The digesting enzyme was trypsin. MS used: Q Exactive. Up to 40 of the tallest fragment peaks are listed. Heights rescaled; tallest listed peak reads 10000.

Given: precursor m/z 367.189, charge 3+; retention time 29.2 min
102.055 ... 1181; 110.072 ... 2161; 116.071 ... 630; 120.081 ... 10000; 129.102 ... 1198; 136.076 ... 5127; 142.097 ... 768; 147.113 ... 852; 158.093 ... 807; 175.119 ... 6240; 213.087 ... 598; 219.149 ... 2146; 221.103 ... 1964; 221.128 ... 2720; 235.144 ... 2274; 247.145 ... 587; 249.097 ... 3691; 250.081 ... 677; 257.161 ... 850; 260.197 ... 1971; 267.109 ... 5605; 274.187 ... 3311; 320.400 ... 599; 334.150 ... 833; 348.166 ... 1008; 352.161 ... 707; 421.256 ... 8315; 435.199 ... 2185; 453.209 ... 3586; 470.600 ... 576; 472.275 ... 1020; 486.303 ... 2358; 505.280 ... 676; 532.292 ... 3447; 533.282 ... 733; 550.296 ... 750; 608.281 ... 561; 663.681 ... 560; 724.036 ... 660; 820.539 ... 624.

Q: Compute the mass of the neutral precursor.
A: Evaluating 3 × (m/z − 1.00728) gives 1098.545 Da.

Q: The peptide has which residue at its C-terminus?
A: Arginine (R)

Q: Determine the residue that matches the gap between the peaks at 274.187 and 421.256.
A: The observed gap, 147.069, agrees with the residue mass of phenylalanine (F), 147.068.

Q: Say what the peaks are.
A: 175.119 [y1 +R]; 274.187 [y2 +V]; 421.256 [y3 +F]; 550.296 [y4 +E]; 267.109 [b2 +EH]; 453.209 [b4 +VS]; 158.093 [y1-NH3]; 257.161 [y2-NH3]; 532.292 [y4-H2O]; 249.097 [b2-H2O]; 348.166 [b3-H2O]; 435.199 [b4-H2O]; 102.055 [a1]; 219.149 [internal FV-CO]; 247.145 [internal FV]; 110.072 [H immonium]; 120.081 [F immonium]

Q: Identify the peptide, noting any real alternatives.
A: EHVSPEFVR
Est. probability: 99%